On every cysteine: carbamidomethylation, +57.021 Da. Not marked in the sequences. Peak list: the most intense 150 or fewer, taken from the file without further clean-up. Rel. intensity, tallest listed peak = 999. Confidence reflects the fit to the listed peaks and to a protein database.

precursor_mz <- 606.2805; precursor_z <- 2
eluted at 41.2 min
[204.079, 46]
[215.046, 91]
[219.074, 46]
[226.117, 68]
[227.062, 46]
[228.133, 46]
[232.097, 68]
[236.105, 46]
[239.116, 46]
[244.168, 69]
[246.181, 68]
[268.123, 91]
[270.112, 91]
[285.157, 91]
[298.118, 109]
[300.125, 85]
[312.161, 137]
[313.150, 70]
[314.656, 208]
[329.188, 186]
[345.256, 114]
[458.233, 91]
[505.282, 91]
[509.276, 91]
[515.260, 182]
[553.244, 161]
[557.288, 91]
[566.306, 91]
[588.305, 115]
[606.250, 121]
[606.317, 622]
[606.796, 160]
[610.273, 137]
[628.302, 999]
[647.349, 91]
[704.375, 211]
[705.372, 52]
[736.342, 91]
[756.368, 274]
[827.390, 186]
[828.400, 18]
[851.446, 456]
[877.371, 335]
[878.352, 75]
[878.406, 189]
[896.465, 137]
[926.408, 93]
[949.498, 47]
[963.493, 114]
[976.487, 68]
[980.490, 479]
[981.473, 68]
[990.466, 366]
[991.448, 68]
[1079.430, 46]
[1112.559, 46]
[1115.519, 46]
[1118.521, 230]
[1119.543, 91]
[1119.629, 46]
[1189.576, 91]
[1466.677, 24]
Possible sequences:
  ACEFGAACVVK (confidence 99%)
Modifications: only the fixed ones | Molecular formula: C51H82N14O16S2 | Calculated monoisotopic mass: 1210.5475 Da | Precursor mass error: -0.8 ppm | Intensity explained: 18% | Bonds covered: 7 of 10 | Observed mass: 1210.546 Da | Stretches of unproven order: A1-C2, V10-K11
What each peak is: a2 204.08, y2 246.18, y3 345.26, y4 505.28, y6 647.35, y7 704.38, y7 13C 705.37, y8 851.45, y9 980.49

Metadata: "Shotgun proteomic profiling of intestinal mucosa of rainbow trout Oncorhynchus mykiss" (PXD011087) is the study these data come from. Sample organism: Oncorhynchus mykiss. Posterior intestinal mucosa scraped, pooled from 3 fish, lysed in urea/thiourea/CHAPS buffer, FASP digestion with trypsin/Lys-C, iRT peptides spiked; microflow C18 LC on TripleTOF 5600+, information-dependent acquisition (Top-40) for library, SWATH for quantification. Recorded for this sample: material: posterior intestinal mucosa; treatment: mock exposure (sterile tryptic soya broth); time: 3 days post exposure; extract: FASP tryptic digest. Proteins were subjected to digestion with trypsin. Acquired on TripleTOF 5600.